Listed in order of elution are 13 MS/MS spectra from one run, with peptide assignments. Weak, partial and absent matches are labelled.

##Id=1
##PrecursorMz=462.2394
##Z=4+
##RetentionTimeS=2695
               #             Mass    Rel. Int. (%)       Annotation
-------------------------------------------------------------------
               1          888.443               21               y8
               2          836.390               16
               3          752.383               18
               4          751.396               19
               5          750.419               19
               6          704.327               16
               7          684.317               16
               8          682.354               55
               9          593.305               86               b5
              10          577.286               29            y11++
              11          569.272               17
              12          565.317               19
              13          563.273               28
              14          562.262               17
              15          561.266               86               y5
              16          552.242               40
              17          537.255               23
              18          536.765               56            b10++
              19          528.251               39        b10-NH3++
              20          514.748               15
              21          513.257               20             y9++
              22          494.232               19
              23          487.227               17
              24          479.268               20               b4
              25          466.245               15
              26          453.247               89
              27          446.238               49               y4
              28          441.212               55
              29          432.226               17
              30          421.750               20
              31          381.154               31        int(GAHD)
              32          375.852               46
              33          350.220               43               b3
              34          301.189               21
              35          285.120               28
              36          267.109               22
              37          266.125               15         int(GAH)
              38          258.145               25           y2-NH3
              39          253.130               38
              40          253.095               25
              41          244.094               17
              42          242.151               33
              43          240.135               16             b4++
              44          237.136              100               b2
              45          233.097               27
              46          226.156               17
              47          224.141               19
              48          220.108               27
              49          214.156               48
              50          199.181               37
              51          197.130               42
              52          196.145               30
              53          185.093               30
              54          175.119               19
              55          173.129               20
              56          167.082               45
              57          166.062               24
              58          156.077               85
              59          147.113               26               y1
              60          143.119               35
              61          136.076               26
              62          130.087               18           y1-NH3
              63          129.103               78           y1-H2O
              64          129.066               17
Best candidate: VHLENVGAHDIVDGNQK isolated at M+1
Chance of being right: 99%
Neutral mass: 1844.928 Da (M+1 peak)

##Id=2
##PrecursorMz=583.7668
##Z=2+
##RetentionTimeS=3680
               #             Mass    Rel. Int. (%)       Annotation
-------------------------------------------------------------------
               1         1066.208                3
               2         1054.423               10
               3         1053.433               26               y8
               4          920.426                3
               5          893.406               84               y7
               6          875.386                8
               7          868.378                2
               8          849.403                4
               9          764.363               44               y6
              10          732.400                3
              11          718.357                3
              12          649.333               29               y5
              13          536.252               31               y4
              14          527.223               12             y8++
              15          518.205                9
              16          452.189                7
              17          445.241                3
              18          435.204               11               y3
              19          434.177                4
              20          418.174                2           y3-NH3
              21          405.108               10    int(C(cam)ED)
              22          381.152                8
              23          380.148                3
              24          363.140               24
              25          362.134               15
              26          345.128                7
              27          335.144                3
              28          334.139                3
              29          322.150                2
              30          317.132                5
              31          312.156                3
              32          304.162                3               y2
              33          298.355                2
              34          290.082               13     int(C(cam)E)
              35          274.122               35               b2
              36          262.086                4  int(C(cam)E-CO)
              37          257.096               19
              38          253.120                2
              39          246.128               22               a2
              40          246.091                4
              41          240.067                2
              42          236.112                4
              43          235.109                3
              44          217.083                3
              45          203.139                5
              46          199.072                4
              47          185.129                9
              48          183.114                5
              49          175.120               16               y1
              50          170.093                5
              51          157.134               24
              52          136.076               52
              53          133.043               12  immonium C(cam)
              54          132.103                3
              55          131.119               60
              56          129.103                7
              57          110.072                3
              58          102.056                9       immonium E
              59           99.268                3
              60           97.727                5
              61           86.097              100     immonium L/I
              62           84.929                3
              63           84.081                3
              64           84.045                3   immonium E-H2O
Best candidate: LC(cam)EDLTMER
Chance of being right: 99%
Neutral mass: 1165.519 Da

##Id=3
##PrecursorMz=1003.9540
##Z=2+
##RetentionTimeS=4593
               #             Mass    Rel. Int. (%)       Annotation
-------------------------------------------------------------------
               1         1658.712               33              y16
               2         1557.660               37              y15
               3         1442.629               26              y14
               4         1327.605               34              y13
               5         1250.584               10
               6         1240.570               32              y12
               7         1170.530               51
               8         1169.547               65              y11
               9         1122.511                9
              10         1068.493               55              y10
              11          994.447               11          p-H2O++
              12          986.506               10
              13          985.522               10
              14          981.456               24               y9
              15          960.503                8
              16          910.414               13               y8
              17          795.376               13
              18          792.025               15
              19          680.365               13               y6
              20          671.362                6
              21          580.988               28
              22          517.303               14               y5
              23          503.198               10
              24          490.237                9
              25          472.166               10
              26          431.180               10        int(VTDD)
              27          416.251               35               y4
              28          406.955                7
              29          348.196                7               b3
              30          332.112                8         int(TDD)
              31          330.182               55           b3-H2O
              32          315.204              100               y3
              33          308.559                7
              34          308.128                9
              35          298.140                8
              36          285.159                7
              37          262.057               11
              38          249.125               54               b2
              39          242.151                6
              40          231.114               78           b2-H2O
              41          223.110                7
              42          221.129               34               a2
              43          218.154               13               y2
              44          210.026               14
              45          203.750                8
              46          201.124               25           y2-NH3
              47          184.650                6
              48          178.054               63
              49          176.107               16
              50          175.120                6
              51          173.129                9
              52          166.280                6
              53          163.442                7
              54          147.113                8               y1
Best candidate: FTVTDDSATSADDYTTPAK isolated at M+1
Chance of being right: 99%
Neutral mass: 2005.893 Da (M+1 peak)

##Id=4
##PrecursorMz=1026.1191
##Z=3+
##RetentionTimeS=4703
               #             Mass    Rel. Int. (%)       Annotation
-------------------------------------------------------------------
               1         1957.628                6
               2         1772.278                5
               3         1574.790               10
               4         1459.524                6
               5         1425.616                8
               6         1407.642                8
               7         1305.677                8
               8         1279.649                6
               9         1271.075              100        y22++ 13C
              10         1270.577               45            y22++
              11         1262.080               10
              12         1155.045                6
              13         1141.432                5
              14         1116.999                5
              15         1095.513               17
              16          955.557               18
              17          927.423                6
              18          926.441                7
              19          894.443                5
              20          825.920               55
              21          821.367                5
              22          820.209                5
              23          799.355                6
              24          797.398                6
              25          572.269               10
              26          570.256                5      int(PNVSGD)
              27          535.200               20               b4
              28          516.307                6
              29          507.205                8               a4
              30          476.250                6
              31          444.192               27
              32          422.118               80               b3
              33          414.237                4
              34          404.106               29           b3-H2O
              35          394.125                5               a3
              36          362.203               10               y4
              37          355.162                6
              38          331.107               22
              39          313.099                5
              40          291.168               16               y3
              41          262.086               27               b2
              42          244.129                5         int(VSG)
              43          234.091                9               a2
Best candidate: C(cam)TC(cam)LPNVSGDKC(cam)DTC(cam)RPEYWNVASGK isolated at M+2
Chance of being right: 45%
Competing matches: C(cam)TC(cam)LPN(deam)VSGDKC(cam)DTC(cam)RPEYWNVASGK isolated at M+1 - 5%; C(cam)TC(cam)LPNVSGDKC(cam)DTC(cam)RPEYWN(deam)VASGK isolated at M+1 - 5%
Either deamidation, or the instrument picked a heavier isotope.
Neutral mass: 3075.335 Da (M+2 peak)

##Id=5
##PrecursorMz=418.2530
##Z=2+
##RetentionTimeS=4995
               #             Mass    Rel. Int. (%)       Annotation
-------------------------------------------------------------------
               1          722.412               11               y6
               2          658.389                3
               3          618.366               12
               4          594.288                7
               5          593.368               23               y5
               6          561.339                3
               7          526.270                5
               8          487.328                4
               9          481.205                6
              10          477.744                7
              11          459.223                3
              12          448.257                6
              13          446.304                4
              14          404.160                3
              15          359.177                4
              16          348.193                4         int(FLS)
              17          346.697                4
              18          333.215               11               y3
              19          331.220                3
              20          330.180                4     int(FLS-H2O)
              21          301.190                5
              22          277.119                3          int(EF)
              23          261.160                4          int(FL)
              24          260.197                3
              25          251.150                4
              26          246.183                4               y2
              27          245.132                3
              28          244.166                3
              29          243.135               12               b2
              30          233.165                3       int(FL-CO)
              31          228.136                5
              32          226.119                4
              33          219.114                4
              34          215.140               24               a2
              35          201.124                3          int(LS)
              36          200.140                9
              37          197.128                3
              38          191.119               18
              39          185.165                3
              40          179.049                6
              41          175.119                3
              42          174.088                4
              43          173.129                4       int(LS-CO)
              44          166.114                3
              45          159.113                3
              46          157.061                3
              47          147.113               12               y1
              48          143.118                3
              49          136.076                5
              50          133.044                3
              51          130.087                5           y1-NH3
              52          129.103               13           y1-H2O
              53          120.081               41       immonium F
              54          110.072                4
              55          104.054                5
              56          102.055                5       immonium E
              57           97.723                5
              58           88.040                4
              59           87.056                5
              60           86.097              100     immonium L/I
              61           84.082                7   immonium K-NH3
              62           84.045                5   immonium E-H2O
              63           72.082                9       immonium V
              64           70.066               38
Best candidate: LEFLSVK
Chance of being right: 98%
Neutral mass: 834.491 Da

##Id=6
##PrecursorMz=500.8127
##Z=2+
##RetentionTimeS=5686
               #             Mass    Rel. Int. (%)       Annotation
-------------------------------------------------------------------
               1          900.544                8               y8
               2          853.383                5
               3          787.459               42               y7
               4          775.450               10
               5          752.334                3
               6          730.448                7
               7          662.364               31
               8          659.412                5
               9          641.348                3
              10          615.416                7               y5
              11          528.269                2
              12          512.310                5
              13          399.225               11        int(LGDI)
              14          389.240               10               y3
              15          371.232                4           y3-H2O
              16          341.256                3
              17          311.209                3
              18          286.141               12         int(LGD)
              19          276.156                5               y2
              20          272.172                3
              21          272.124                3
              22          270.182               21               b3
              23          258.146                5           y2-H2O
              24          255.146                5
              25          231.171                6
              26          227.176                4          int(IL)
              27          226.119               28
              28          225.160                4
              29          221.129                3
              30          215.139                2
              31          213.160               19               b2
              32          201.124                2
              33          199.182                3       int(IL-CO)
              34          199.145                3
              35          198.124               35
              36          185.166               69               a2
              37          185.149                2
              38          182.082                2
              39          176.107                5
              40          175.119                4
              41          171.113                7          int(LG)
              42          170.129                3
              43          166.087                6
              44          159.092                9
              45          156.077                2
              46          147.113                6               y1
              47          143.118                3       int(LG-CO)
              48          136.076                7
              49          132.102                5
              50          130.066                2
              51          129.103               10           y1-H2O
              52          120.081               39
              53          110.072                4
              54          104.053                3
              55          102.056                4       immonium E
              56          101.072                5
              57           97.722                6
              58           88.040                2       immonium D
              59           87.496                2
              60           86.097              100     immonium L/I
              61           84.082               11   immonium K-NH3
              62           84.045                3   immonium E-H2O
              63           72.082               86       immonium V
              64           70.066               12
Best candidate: VLGDILLEK isolated at M+1
Chance of being right: 99%
Neutral mass: 999.611 Da (M+1 peak)

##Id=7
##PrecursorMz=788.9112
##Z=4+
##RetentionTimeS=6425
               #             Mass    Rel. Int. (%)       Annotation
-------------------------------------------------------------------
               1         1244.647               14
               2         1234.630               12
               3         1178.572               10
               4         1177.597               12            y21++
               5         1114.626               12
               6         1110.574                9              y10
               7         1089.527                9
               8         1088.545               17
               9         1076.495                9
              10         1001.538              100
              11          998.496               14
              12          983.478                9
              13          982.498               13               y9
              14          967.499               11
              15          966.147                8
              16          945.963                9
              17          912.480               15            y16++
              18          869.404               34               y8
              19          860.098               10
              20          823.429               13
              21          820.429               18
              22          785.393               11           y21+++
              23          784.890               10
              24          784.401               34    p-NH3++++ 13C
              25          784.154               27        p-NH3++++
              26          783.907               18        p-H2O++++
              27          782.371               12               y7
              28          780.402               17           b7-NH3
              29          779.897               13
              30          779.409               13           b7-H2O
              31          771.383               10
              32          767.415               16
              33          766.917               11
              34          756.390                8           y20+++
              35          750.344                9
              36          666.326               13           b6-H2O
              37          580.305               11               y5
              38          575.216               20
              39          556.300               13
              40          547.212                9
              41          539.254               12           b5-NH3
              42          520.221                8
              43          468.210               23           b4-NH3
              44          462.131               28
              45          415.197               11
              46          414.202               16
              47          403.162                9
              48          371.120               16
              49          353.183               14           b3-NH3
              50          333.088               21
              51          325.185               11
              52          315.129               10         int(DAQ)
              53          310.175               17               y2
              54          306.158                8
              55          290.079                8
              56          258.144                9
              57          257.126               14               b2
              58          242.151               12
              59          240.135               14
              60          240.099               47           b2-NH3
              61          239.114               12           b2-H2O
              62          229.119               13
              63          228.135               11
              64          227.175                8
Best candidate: QQLDAQLSENTVVKEELDKISSDGNVYK isolated at M+2
Chance of being right: 85%
Neutral mass: 3151.616 Da (M+2 peak)

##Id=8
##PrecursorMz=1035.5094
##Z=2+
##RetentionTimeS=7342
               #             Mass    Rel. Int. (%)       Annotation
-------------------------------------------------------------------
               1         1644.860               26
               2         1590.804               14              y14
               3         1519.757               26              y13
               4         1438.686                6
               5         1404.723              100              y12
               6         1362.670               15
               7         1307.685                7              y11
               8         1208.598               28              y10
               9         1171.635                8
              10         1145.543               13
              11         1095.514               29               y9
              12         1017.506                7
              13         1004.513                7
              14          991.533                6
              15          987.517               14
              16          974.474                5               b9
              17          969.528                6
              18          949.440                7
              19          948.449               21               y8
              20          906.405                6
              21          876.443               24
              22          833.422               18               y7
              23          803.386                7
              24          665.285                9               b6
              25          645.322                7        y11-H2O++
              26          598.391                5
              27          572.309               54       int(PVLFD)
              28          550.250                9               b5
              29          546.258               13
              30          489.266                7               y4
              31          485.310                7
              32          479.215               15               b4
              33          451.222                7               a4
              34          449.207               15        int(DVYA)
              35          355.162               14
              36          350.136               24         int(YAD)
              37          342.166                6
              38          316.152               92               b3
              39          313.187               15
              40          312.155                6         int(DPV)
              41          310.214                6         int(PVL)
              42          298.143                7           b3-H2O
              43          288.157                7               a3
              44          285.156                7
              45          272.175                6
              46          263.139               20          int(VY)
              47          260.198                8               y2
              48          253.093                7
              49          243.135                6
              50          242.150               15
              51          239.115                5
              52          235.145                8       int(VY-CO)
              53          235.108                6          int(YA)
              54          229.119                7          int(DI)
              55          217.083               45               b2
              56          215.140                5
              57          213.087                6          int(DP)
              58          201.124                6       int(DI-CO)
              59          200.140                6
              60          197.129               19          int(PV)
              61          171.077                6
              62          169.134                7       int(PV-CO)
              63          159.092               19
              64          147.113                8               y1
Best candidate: TDVYADPVLFDAC(cam)INDIK isolated at M+1
Chance of being right: 99%
Neutral mass: 2069.004 Da (M+1 peak)

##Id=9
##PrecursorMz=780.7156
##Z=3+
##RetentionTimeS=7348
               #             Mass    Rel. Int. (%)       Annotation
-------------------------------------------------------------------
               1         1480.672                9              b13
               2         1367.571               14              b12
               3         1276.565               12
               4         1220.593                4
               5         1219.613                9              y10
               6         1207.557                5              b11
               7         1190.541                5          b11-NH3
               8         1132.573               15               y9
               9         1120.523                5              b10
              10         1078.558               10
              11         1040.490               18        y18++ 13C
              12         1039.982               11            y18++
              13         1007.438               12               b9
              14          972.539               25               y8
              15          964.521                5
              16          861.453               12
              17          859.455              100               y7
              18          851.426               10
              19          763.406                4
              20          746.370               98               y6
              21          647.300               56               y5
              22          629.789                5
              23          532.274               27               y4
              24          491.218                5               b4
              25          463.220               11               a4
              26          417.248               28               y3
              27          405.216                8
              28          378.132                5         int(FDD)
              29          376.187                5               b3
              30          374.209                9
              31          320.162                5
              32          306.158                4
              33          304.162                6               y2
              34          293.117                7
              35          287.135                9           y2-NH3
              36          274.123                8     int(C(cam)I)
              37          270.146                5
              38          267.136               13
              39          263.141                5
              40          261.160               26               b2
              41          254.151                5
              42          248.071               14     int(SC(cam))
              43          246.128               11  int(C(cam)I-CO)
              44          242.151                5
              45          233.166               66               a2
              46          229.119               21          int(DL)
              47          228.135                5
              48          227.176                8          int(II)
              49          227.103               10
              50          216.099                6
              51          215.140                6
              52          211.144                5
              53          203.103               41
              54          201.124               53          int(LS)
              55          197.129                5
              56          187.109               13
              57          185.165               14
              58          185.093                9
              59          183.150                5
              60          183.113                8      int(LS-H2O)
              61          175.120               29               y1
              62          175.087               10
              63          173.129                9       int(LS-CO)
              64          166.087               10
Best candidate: IFDDADKSDLSC(cam)IIVDDIER isolated at M+1
Chance of being right: 99%
Neutral mass: 2339.125 Da (M+1 peak)

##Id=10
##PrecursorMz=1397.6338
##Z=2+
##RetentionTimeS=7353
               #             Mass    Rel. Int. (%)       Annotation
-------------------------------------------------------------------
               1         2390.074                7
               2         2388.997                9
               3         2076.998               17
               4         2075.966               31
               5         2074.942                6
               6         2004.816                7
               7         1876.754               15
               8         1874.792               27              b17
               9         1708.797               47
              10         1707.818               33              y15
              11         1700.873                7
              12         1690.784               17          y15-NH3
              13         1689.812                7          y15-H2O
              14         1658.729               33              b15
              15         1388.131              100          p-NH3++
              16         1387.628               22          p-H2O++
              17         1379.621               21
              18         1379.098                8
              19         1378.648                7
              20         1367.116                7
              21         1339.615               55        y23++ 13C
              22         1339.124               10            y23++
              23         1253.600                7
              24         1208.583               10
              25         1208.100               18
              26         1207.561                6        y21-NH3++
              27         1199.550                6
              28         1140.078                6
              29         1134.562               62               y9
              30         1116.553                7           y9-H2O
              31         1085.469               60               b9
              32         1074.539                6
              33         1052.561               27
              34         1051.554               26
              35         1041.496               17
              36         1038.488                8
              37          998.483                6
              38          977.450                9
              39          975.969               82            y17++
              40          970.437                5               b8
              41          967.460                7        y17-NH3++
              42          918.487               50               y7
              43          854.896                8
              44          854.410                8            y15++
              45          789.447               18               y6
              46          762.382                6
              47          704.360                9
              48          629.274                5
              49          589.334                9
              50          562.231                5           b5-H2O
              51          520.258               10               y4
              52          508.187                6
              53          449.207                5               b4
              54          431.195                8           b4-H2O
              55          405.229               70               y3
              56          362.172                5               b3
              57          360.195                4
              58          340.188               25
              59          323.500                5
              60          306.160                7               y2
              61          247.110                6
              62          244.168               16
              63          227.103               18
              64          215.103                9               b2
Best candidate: DVFSMFDKDNSGSIDTDELRDVMR isolated at M+2
Chance of being right: 90%
Neutral mass: 2793.253 Da (M+2 peak)

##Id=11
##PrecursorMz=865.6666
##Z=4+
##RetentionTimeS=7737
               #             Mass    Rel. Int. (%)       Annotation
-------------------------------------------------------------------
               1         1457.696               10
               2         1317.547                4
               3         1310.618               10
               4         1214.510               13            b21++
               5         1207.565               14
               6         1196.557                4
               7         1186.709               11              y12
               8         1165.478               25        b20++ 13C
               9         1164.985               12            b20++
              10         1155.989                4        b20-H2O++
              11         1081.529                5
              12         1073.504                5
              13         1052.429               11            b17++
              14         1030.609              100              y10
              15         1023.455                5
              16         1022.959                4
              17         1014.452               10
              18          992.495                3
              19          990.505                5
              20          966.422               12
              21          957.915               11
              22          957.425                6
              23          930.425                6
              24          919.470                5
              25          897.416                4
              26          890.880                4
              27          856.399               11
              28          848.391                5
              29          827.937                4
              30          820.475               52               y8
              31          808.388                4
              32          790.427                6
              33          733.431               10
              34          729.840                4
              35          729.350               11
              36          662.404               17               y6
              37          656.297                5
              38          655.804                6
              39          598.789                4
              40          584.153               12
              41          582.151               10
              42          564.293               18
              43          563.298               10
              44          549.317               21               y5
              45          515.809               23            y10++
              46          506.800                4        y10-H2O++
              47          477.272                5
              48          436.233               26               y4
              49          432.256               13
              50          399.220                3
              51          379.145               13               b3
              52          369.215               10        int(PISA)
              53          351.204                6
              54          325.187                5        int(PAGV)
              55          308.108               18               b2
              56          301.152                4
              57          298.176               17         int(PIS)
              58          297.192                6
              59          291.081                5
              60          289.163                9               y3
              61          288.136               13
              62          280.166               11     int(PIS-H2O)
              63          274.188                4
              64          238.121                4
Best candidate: FC(cam)APSDHC(cam)PIMDKDWENPAGVPISAILFGGR isolated at M+2
Chance of being right: 90%
Neutral mass: 3458.637 Da (M+2 peak)

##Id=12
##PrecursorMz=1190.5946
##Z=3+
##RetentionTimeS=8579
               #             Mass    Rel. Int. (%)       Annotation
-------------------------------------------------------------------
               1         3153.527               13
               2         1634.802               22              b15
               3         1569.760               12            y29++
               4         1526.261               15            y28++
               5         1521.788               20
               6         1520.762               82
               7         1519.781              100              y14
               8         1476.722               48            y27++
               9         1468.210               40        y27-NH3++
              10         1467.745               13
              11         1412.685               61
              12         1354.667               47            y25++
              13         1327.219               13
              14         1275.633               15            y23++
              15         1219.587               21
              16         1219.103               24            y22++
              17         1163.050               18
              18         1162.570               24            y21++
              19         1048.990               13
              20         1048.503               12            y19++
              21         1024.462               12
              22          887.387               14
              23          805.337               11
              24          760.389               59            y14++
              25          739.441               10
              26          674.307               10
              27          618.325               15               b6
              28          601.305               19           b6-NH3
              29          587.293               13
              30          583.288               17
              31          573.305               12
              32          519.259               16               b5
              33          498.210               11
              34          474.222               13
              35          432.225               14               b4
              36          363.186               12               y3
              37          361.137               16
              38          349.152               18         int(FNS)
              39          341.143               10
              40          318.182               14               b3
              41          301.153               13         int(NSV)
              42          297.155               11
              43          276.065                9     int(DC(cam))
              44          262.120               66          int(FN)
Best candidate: GLFNSVQ(deam)DGTLLIDC(cam)STIDPALSKEISEMASEK
Chance of being right: 35%
Competing matches: GLFNSVQDGTLLIDC(cam)STIDPALSKEISEMASEK isolated at M+1 - 10%
Either deamidation, or the instrument picked a heavier isotope.
Neutral mass: 3568.762 Da

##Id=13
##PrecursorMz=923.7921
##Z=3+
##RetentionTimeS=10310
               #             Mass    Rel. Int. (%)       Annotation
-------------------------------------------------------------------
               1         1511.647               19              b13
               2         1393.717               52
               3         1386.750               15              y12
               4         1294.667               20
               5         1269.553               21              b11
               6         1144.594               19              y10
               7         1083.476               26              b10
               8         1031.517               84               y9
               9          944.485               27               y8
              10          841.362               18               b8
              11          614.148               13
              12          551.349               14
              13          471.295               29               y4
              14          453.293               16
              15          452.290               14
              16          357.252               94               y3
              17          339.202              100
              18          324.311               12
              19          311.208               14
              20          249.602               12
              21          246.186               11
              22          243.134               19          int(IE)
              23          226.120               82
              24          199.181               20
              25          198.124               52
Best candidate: ESDPPDTVQNWIELLSGETWNPLK isolated at M+1
Chance of being right: 90%
Neutral mass: 2768.354 Da (M+1 peak)

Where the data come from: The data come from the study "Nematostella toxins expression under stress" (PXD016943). The sample was sourced from Nematostella vectensis. Protein cleavage by trypsin. MS/MS on Q Exactive, fragmentation by HCD.